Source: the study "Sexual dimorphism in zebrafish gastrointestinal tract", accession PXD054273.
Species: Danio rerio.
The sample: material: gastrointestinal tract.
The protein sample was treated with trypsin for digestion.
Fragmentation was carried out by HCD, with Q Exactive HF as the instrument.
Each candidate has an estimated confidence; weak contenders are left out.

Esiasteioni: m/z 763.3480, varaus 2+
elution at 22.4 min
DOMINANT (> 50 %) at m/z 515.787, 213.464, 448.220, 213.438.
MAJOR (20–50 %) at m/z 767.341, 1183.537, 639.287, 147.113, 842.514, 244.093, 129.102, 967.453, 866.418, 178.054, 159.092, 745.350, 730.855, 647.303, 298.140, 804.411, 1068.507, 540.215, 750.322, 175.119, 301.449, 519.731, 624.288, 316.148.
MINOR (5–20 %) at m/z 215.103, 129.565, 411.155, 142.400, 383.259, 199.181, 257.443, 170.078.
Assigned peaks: 767.34 is y6 | 1183.54 is y10 | 639.29 is y5 | 147.11 is y1 | 129.10 is y1-18 | 967.45 is y8 | 866.42 is y7 | 647.30 is y11-18^2+ | 1068.51 is y9 | 540.22 is y4 | 750.32 is y6-17 | 215.10 is b2
Matches:
1. VDQDTTVQVDM(ox)MK (0.55)
2. VDQDTTVQVDMM(ox)K (0.45)
Localization is not certain.